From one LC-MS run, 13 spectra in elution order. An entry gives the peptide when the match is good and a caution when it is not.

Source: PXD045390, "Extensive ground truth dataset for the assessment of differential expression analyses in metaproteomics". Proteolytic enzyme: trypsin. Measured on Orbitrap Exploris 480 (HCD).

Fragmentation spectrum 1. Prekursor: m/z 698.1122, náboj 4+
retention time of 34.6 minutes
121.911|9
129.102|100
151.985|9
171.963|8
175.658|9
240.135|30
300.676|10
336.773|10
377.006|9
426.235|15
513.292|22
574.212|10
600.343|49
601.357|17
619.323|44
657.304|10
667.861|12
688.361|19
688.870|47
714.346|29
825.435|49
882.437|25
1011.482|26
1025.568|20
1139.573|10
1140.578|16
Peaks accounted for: 600.343 y5, 300.676 y5²⁺, 1025.568 y9, 513.292 y9²⁺, 825.435 y15²⁺, 714.346 b6, 882.437 b8 +PA, 1011.482 b9 +E, 1139.573 b10 +K, 240.135 b2-NH3, 426.235 internal PAEK, 1140.578 b10 M+1
Best candidate: KQQEEAPAEKPAQQEAPAEKPKAER via the M+1 peak
Match confidence: 90%
Could also be: nothing close
Formula: C118H194N36O42
Theoretical neutral mass: 2787.4151 Da
Bond coverage: 6 of 24
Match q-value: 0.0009
Order not shown by the fragments: K1-A6, P7-A8, P11-A16, P17-K20, P21-R25

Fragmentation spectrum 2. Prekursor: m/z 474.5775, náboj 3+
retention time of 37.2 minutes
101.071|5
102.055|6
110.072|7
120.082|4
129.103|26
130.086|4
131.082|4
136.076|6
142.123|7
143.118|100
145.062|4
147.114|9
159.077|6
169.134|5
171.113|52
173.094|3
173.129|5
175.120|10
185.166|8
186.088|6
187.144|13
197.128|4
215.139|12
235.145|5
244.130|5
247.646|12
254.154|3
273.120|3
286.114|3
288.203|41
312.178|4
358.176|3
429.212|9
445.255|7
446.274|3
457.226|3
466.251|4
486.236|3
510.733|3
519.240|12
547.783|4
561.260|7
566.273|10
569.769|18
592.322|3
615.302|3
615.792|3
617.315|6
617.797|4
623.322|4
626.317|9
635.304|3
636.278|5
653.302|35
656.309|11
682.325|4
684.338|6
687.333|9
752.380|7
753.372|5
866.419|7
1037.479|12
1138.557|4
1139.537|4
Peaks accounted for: 147.114 y1 +K, 244.130 y2 +N[Ammonia-loss], 358.176 y3 +N, 429.212 y4 +A, 566.273 y5 +H, 653.302 y6 +S, 752.380 y7 +V, 866.419 y8 +N, 1037.479 y10 +GN, 519.240 y10²⁺, 569.769 y11²⁺ +T, 626.317 y12²⁺ +L, 171.113 b2 +AV, 129.103 y1-H2O, 130.086 y1-NH3, 635.304 y6-H2O, 636.278 y6-NH3, 510.733 y10-NH3²⁺, 561.260 y11-NH3²⁺, 617.315 y12-H2O²⁺, 617.797 y12-NH3²⁺, 143.118 a2, 131.082 internal TG-CO, 159.077 internal TG, 186.088 internal AN, 187.144 internal LT-CO, 197.128 internal LT-H2O, 215.139 internal LT, 273.120 internal TGN, 286.114 internal GNN, 110.072 immonium H
Best candidate: AVLTGNNVSHANN[Ammonia-loss]K
Match confidence: 45%
Could also be: AVLTGNNVSHAN[Ammonia-loss]NK (25%)

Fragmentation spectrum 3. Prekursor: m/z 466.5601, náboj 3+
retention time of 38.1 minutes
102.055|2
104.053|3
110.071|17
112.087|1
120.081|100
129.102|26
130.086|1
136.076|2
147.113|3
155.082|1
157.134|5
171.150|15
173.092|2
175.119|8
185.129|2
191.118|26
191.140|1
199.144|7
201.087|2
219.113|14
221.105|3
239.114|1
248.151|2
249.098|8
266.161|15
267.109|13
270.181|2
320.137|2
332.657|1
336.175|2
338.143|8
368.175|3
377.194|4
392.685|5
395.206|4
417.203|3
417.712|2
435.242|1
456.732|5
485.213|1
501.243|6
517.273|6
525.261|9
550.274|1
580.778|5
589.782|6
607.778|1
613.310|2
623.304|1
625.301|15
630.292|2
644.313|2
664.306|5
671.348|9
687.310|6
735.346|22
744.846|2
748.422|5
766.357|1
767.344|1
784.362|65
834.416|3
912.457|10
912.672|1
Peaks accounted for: 175.119 y1 +R, 501.243 y3 +YY, 630.292 y4 +E, 687.310 y5 +G, 784.362 y6 +P, 392.685 y6²⁺, 912.457 y7 +K, 456.732 y7²⁺, 525.261 y8²⁺ +H, 589.782 y9²⁺ +E, 625.301 y10²⁺ +A, 417.203 y10³⁺, 219.113 b2 +FA, 485.213 b4 +EH, 613.310 b5 +K, 766.357 y6-H2O, 580.778 y9-H2O²⁺, 191.118 a2, 155.082 internal PG, 173.092 internal AE-CO, 201.087 internal AE, 239.114 internal EH-CO, 249.098 internal EH-H2O, 266.161 internal HK, 267.109 internal EH, 320.137 internal AEH-H2O, 338.143 internal AEH, 377.194 internal EHK-H2O, 395.206 internal EHK, 102.055 immonium E, 110.071 immonium H, 112.087 immonium R-NH3, 120.081 immonium F, 136.076 immonium Y
Best candidate: FAEHKPGEYYR via the M+1 peak
Match confidence: 99%
Could also be: nothing close
Formula: C65H89N17O18
Theoretical neutral mass: 1395.6571 Da
Bond coverage: 9 of 10
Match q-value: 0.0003
Order not shown by the fragments: none

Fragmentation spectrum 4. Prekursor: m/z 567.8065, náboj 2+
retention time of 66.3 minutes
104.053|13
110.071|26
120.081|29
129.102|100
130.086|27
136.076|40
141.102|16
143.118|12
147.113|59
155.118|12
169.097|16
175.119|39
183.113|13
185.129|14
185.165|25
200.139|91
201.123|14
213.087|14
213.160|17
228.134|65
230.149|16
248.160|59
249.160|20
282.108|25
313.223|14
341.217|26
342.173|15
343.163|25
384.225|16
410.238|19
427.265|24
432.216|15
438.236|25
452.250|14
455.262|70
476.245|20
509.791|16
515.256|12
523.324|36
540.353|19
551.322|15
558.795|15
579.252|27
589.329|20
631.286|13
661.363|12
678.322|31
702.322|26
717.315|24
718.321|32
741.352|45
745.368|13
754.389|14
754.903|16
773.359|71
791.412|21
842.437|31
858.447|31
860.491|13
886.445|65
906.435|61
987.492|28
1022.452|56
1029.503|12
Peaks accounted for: 147.113 y1 +K, 248.160 y2 +T, 509.791 y9²⁺, 631.286 b5, 702.322 b6 +A, 773.359 b7 +A, 886.445 b8 +L, 987.492 b9 +T, 129.102 y1-H2O, 130.086 y1-NH3, 230.149 y2-H2O, 745.368 a7, 858.447 a8, 104.053 immonium M
Best candidate: DRDMIAALTK via the M+1 peak
Match confidence: 99%
Could also be: nothing close
Formula: C47H84N14O16S
Theoretical neutral mass: 1132.5910 Da
Bond coverage: 6 of 9
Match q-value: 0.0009
Order not shown by the fragments: R2-I5

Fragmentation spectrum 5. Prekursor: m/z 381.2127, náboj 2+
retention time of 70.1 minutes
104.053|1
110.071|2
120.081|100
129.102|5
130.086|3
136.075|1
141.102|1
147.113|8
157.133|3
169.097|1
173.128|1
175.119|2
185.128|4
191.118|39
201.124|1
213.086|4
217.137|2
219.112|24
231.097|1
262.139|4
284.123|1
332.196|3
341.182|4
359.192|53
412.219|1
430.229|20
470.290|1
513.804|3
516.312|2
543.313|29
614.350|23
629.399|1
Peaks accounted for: 147.113 y1 +K, 262.139 y2 +D, 359.192 y3 +P, 430.229 y4 +A, 543.313 y5 +L, 614.350 y6 +A, 219.112 b2 +FA, 332.196 b3 +L, 129.102 y1-H2O, 130.086 y1-NH3, 341.182 y3-H2O, 412.219 y4-H2O, 191.118 a2, 141.102 internal AP-CO, 157.133 internal AL-CO, 169.097 internal AP, 185.128 internal AL, 213.086 internal PD, 284.123 internal APD, 120.081 immonium F
Best candidate: FALAPDK
Match confidence: 99%
Could also be: nothing close
Formula: C36H56N8O10
Theoretical neutral mass: 760.4119 Da
Precursor error: -1.4 ppm
Bond coverage: 6 of 6
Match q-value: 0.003
Termini: one end was not made by the enzyme
Order not shown by the fragments: none

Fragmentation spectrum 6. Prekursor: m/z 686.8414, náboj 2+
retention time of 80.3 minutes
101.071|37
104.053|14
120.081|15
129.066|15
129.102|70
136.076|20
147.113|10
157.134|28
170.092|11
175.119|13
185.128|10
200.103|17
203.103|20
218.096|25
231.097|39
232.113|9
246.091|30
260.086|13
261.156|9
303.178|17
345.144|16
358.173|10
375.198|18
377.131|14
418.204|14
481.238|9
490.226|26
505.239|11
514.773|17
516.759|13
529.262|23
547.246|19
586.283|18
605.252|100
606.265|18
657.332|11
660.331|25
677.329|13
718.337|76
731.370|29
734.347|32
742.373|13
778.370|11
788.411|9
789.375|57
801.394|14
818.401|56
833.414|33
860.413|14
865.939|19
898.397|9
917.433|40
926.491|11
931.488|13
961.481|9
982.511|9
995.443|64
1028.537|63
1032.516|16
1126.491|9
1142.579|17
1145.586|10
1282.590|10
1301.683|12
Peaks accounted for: 175.119 y1 +R, 303.178 y3 +GA, 418.204 y4 +N[Deamidated], 547.246 y5 +E, 660.331 y6 +I, 731.370 y7 +A, 818.401 y8 +S, 931.488 y9 +L, 1028.537 y10 +P, 514.773 y10²⁺, 1142.579 y11 +N, 231.097 b2 +TE, 345.144 b3 +N, 203.103 a2
Best candidate: TENPLSAIEN[Deamidated]GAR
Match confidence: 99%
Could also be: nothing close
Formula: C56H93N17O23
Theoretical neutral mass: 1371.6630 Da
Precursor error: +3.8 ppm
Bond coverage: 10 of 12
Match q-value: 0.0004
Order not shown by the fragments: T1-E2, G11-A12

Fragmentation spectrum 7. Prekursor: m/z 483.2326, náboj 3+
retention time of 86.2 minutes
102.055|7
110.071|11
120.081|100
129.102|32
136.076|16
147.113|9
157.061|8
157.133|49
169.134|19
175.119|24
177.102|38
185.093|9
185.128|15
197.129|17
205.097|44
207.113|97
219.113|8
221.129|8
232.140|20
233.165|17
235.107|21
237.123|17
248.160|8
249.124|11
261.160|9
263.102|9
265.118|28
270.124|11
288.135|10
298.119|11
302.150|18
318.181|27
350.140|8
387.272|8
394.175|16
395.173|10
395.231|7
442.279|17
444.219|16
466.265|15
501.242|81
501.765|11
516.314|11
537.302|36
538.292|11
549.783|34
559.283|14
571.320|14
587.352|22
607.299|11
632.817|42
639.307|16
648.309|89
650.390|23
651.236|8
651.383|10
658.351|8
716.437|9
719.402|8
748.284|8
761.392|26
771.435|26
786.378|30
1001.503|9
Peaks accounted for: 175.119 y1 +R, 639.307 y5, 786.378 y6 +F, 1001.503 y8 +SK, 549.783 y9²⁺ +P, 607.299 y10²⁺ +D, 235.107 b2 +SF, 350.140 b3 +D, 207.113 a2, 102.055 immonium E, 120.081 immonium F
Best candidate: SFDPSKFTESFR
Match confidence: 80%
Could also be: nothing close

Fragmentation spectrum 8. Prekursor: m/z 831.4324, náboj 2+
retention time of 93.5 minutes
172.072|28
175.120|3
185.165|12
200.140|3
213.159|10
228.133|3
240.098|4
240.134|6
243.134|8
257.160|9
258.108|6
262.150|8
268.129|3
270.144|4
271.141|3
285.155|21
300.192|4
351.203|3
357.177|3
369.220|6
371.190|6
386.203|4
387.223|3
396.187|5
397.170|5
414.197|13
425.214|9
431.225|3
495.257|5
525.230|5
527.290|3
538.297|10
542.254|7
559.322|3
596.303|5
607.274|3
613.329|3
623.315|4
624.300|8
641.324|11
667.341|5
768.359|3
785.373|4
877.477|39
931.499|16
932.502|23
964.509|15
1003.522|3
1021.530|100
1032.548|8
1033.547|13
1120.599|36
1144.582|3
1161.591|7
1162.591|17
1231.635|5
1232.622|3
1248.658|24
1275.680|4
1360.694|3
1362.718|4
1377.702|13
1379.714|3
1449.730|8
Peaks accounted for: 175.120 y1 +R, 262.150 y2 +S, 425.214 y3 +Y, 538.297 y4 +L, 667.341 y5 +E, 877.477 y7 +PL, 964.509 y8 +S, 1021.530 y9 +G, 1120.599 y10 +V, 1248.658 y11 +Q, 1377.702 y12 +E, 172.072 b2 +GN, 285.155 b3 +I, 414.197 b4 +E, 542.254 b5 +Q, 641.324 b6 +V, 785.373 b8 +GS, 1003.522 y9-H2O, 1231.635 y11-NH3, 268.129 b3-NH3, 396.187 b4-H2O, 397.170 b4-NH3, 525.230 b5-NH3, 623.315 b6-H2O, 624.300 b6-NH3, 768.359 b8-NH3, 257.160 a3, 386.203 a4, 613.329 a6, 200.140 internal NI-CO, 228.133 internal NI, 240.098 internal EQ-H2O, 243.134 internal IE, 258.108 internal EQ, 357.177 internal NIE, 371.190 internal IEQ
Best candidate: GNIEQVGSPLELYSR
Match confidence: 99%
Could also be: nothing close
Formula: C72H116N20O25
Theoretical neutral mass: 1660.8420 Da
Precursor error: +4.9 ppm
Bond coverage: 12 of 14
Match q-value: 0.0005
Order not shown by the fragments: G1-N2, P9-L10

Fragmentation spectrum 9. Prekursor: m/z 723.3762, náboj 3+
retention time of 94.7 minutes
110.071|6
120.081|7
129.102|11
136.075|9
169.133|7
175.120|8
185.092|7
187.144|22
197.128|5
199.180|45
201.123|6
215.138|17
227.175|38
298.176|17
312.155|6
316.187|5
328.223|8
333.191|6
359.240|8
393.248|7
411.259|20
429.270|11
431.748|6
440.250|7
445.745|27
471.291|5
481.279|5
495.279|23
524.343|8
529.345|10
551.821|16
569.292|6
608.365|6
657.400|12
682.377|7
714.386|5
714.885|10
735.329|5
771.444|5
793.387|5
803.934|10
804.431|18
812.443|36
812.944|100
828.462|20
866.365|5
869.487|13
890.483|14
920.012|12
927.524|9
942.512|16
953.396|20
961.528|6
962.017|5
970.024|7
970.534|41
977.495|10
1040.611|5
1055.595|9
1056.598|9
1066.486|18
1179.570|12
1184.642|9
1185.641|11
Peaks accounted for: 333.191 y2 +WK, 735.329 y6, 866.365 y7 +M, 953.396 y8 +S, 1066.486 y9 +L, 1179.570 y10 +L, 977.495 y17²⁺, 215.138 b2 +TI, 890.483 b8, 445.745 b8²⁺, 495.279 b9²⁺ +V, 551.821 b10²⁺ +L, 608.365 b11²⁺ +L, 129.102 y1-H2O, 197.128 b2-H2O, 187.144 a2, 110.071 immonium H
Best candidate: TIGVRPEHVLLSMESGEWK
Match confidence: 90%
Could also be: nothing close
Formula: C96H154N26O29S
Theoretical neutral mass: 2167.1096 Da
Precursor error: -1.3 ppm
Bond coverage: 8 of 18
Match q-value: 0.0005
Termini: one end was not made by the enzyme
Order not shown by the fragments: T1-I2, G3-H8, E14-E17, W18-K19

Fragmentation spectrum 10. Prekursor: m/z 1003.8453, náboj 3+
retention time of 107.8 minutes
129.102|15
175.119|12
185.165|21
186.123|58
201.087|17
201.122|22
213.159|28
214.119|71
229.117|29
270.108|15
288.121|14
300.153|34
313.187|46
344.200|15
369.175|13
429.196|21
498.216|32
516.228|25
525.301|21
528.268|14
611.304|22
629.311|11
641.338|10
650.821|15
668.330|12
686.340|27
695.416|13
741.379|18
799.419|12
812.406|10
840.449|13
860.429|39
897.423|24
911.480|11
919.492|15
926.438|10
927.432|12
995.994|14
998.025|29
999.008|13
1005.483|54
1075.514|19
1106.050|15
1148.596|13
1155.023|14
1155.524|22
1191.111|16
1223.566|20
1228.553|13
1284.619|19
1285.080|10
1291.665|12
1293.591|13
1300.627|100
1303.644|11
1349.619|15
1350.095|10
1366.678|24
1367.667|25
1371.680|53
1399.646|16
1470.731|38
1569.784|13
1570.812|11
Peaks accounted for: 860.429 y8, 1075.514 y11 +AGS, 1300.627 y13 +PQ, 650.821 y13²⁺, 1371.680 y14 +A, 1470.731 y15 +V, 1569.784 y16 +V, 998.025 y21²⁺, 1106.050 y23²⁺ +SE, 1191.111 y25²⁺ +GL, 229.117 b2 +DI, 300.153 b3 +A, 429.196 b4 +E, 516.228 b5 +S, 629.311 b6 +I, 686.340 b7 +G, 799.419 b8 +L, 1366.678 b29²⁺, 129.102 y1-H2O, 498.216 b5-H2O, 611.304 b6-H2O, 668.330 b7-H2O, 201.122 a2, 185.165 internal LV-CO, 201.087 internal AE, 213.159 internal LV, 270.108 internal PGD, 525.301 internal PSGALV
Best candidate: DIAESIGLSEPSGALVVAPQAGSPGDK[Carbamidomethyl]AGMK
Match confidence: 60%
Could also be: nothing close

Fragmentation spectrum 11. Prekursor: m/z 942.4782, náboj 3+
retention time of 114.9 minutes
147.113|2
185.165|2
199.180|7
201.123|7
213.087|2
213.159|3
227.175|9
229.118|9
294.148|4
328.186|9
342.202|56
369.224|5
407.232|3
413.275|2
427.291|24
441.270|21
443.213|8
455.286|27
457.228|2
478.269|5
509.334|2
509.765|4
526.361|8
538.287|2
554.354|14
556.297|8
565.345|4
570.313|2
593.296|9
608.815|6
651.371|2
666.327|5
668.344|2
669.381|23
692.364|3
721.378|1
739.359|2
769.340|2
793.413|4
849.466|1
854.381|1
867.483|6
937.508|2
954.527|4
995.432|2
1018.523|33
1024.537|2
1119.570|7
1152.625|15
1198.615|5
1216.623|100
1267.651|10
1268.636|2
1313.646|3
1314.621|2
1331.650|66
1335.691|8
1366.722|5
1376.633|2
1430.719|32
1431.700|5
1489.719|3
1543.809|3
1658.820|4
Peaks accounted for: 369.224 y3 +PPR, 565.345 y5 +PV, 937.508 y9, 1024.537 y10 +S, 1335.691 y13 +PDV, 668.344 y13²⁺, 769.340 b8, 995.432 b10 +PE, 1376.633 b15, 1489.719 b16 +I, 1119.570 y23-H2O²⁺
Best candidate: GPDLDAAEPEPVAGGIPDVSGESVPVPPR via the M+1 peak
Match confidence: 55%
Could also be: nothing close

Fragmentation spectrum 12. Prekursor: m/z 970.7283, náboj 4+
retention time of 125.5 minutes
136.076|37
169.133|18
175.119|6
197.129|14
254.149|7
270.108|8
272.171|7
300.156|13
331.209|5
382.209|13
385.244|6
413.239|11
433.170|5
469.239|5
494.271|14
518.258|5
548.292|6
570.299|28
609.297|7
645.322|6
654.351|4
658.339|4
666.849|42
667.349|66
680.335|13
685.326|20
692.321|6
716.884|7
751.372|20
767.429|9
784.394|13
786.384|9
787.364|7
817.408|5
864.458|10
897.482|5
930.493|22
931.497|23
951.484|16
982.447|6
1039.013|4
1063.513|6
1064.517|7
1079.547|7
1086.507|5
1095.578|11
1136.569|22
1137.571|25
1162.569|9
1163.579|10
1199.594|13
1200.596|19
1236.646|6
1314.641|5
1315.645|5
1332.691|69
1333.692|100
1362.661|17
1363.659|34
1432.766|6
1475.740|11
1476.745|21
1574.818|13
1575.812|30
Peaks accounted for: 175.119 y1 +R, 272.171 y2 +P, 570.299 y5 +PSN, 685.326 y6 +D, 784.394 y7 +V, 897.482 y8 +L, 1095.578 y10 +PT, 548.292 y10²⁺, 1039.013 y19²⁺, 1086.507 b10, 786.384 b15²⁺, 692.321 b13-H2O²⁺
Best candidate: TGDDVRDVLDVESLGVMPLIENNADDPTLVDPSNPR via the M+2 peak
Match confidence: 90%
Could also be: nothing close
Formula: C163H265N45O62S
Theoretical neutral mass: 3876.8687 Da
Bond coverage: 10 of 35
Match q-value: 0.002
Order not shown by the fragments: T1-D10, V11-G15, V16-M17, P18-D26, P27-T28, P32-N34

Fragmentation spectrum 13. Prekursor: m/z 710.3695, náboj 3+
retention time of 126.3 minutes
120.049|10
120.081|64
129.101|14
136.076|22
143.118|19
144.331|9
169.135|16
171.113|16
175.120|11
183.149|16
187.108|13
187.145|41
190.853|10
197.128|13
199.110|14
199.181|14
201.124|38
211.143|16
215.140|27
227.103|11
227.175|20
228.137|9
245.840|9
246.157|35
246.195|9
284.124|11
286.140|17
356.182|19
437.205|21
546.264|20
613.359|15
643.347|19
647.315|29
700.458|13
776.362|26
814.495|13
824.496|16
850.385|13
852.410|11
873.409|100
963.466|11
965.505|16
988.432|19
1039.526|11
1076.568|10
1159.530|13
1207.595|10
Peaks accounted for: 175.120 y1 +R, 246.157 y2 +A, 546.264 y5 +GQD, 647.315 y6 +T, 776.362 y7 +E, 873.409 y8 +P, 437.205 y8²⁺, 988.432 y9 +D, 215.140 b2 +TI, 613.359 b6, 197.128 b2-H2O, 187.145 a2, 143.118 internal LG-CO, 171.113 internal LG, 183.149 internal PL-CO, 199.110 internal PE-CO, 199.181 internal IL-CO, 211.143 internal PL, 227.103 internal PE, 227.175 internal IL, 286.140 internal GLD, 643.347 internal PLFGLD, 120.081 immonium F
Best candidate: TILGLDPLFGLDPETGQDAR via the M+1 peak
Match confidence: 90%
Could also be: nothing close
Formula: C94H150N24O32
Theoretical neutral mass: 2127.0848 Da
Bond coverage: 9 of 19
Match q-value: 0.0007
Order not shown by the fragments: T1-I2, L3-D6, P7-L11, G16-D18